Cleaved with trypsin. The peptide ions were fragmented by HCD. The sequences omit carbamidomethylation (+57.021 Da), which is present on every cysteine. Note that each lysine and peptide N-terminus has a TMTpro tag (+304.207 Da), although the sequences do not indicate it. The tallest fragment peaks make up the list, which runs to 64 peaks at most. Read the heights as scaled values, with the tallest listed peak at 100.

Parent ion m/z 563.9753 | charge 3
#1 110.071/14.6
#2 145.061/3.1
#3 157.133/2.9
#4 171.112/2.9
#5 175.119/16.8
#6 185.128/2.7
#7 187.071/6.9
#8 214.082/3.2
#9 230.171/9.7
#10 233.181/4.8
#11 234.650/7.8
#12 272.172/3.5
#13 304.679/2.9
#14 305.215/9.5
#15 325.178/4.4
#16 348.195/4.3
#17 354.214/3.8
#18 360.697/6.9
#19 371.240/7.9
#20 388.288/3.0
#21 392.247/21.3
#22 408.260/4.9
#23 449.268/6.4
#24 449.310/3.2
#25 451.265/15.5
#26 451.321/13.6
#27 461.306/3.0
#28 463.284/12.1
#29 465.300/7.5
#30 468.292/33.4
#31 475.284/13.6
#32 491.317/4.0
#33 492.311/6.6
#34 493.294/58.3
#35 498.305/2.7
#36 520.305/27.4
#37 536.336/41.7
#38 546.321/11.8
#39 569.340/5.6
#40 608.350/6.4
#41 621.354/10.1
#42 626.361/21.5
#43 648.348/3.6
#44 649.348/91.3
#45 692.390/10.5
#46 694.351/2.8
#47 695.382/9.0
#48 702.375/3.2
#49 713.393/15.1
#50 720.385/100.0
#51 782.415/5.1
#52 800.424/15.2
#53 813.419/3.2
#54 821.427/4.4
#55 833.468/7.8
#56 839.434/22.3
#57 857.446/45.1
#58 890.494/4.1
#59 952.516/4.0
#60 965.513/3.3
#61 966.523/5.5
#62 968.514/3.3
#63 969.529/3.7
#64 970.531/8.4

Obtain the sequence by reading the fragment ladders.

The precursor has m/z 563.9753 and charge 3+, which gives a neutral mass of 1688.904 Da.

With water plus a proton (19.018) as the starting point, the y ladder from the C-terminus reads:
y1 175.119: +156.101 = R
y3 371.240: +196.121 = tentatively P + V, order unknown
y4 468.292: +97.052 = P
y5 569.340: +101.048 = T
y6 626.361: +57.021 = G
y7 713.393: +87.032 = S
y8 800.424: +87.031 = S
y9 857.446: +57.022 = G
y10 970.531: +113.085 = L/I
Remainder from the last y ion to MH+: 719.38 = a gap that this step does not resolve

Reading from the N-terminal end, the b series starts at a proton (1.007):
b1 392.247: +391.240 = S with the terminal +304.21
b2 463.284: +71.037 = A
b3 520.305: +57.021 = G
b4 649.348: +129.043 = E
b5 720.385: +71.037 = A
b6 833.468: +113.083 = L/I
b7 890.494: +57.026 = G

That gives SAGEALGSSGTP{196.121}R; these steps do not settle the rest. Mass does not tell L from I, so L stands for either.

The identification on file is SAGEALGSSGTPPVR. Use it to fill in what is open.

PV weighs 196.121, for the gap of 196.121.
Calculated mass 1688.902 Da; observed 1688.904 Da.

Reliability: almost certain, 99%
Annotation: 720.39: b5, 649.35: b4, 857.45: y9, 468.29: y4, 520.31: b3, 839.43: y9-H2O, 626.36: y6, 392.25: b1, 175.12: y1, 451.27: y4-NH3, 800.42: y8, 713.39: y7, 463.28: b2, 692.39: a5, 621.35: a4, 305.22: whole tag, 695.38: y7-H2O, 970.53: y10, 371.24: y3, 833.47: b6, 234.65: y4(2+), 187.07: GE internal, 492.31: a3, 608.35: y6-H2O, 569.34: y5, 782.42: y8-H2O, 348.20: y7-H2O(2+), 890.49: b7, 952.52: y10-H2O, 354.21: y3-NH3, 702.38: b5-H2O, 145.06: GS internal, 157.13: AL-CO internal, 304.68: y6-H2O(2+), 171.11: LG internal, 185.13: AL internal